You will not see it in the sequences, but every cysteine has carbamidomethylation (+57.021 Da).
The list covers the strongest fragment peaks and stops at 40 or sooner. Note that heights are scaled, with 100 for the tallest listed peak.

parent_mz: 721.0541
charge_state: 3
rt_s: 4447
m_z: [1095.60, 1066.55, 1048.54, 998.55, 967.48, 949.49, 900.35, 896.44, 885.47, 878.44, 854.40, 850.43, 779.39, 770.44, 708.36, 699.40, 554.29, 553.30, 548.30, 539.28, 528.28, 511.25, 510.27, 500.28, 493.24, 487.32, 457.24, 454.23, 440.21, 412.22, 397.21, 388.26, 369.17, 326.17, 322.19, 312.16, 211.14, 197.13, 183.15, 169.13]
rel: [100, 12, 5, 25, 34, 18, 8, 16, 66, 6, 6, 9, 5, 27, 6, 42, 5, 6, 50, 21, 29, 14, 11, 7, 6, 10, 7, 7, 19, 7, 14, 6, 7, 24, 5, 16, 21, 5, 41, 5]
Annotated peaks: 388.26 y4 | 487.32 y5 | 699.40 y7 | 770.44 y8 | 885.47 y9 | 998.55 y10 | 1095.60 y11 | 548.30 y11^2 | 528.28 b6 | 896.44 b10 | 967.48 b11 | 1066.55 b12 | 510.27 b6-H2O | 511.25 b6-NH3 | 878.44 b10-H2O | 1048.54 b12-H2O | 500.28 a6 | 169.13 int PV-CO | 183.15 int IP-CO | 197.13 int PV | 211.14 int IP | 312.16 int PVD | 326.17 int PLD | 397.21 int PLDA | 440.21 int PVDGA | 454.23 int PDVAA | 539.28 int PVDGAV | 553.30 int PDVAAV
Ranking: {"AAGTNIPVDGAVPLDAPDVAAVK": 0.90}
Mods: none
Theoretical neutral mass: 2160.1426 Da
Cleavages seen: 10 of 22
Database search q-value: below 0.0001
From protein: Cuticle protein 6 (103316959, A0A7M7HD28)
Location: 89-111
Measured neutral mass: 2160.140 Da

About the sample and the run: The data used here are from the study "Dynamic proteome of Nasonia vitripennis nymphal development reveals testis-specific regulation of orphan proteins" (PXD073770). Taxon: Nasonia vitripennis. The digest was prepared with trypsin. Instrument for these spectra: Q Exactive HF.